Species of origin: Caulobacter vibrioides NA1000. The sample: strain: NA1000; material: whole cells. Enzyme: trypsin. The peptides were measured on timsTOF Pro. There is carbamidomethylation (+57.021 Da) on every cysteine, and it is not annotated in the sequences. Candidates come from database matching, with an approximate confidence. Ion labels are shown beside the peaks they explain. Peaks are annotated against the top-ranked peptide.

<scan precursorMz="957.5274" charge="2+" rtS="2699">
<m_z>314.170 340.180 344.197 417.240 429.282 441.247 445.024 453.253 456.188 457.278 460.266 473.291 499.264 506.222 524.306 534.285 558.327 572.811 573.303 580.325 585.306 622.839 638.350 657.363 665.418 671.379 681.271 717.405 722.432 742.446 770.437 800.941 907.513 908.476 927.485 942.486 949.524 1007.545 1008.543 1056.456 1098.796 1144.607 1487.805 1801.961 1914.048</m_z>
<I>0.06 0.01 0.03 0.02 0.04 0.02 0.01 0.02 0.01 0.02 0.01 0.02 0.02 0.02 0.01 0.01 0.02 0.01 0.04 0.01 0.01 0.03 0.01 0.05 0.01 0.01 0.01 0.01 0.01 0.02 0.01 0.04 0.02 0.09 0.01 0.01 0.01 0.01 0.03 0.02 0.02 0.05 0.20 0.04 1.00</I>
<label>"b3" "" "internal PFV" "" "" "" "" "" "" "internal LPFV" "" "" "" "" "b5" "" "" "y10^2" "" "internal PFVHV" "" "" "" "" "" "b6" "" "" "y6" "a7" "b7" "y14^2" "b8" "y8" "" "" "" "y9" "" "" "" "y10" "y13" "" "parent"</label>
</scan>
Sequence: IAELPFVHVGESLAYLR
Probability correct: 0.99
Close rivals: none
Modified residues: none
Precursor mass error: -0.4 ppm
Matched intensity: 75%
Bond coverage: 8 of 16
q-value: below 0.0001
Protein match: Stalk cross-band protein StpA (stpA, A0A0H3CCF8)
Protein's organism: Caulobacter vibrioides
Residues the ladder does not order: I1-E3, G10-E11, S12-R17